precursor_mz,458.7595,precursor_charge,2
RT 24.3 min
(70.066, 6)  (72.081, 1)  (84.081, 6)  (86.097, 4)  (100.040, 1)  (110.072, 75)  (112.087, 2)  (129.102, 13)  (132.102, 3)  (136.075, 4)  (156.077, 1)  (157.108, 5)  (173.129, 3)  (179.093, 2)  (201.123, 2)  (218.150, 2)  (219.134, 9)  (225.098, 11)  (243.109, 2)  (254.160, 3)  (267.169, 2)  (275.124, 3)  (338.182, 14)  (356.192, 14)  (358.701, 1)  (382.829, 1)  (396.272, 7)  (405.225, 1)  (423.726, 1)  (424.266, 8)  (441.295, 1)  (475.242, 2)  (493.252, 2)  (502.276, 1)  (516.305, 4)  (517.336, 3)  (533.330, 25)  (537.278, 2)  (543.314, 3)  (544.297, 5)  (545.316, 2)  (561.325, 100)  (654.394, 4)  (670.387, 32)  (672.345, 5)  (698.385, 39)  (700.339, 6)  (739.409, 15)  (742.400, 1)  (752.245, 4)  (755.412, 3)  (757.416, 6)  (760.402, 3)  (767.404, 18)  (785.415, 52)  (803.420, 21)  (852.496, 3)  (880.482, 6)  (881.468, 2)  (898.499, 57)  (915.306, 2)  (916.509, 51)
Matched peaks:
132.10  y1 +L
219.13  y2 +S
356.19  y3 +H
493.25  y4 +H
760.40  y7 +PGI
254.16  b2 +RP
424.27  b4 +GI
561.33  b5 +H
698.39  b6 +H
785.42  b7 +S
201.12  y2-18
338.18  y3-18
475.24  y4-18
742.40  y7-18
543.31  b5-18
544.30  b5-17
767.40  b7-18
396.27  a4
533.33  a5
670.39  a6
757.42  a7
916.51  prec
225.10  int. HS
275.12  int. HH
405.23  int. PGIH
70.07  immonium P
86.10  immonium L/I
110.07  immonium H
112.09  immonium R-17
Proposed peptide: RPGIHHSL 99%
Modified residues: none | Elemental formula: C40H65N15O10 | Monoisotopic mass: 915.5039 Da | Matched intensity: 73% | Bond coverage: 6 of 7 | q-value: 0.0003 | Protein: Melanoma-associated antigen D2 (MAGED2, Q9UNF1) | Neutral mass: 915.504 Da | Residues the ladder does not order: G3-I4

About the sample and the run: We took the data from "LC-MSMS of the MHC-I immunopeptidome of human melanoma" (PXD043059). Species of origin: Homo sapiens. Experimental condition: extract: MHC class I immunoprecipitated peptides. Undigested sample; no protease applied. The spectra were recorded on orbitrap.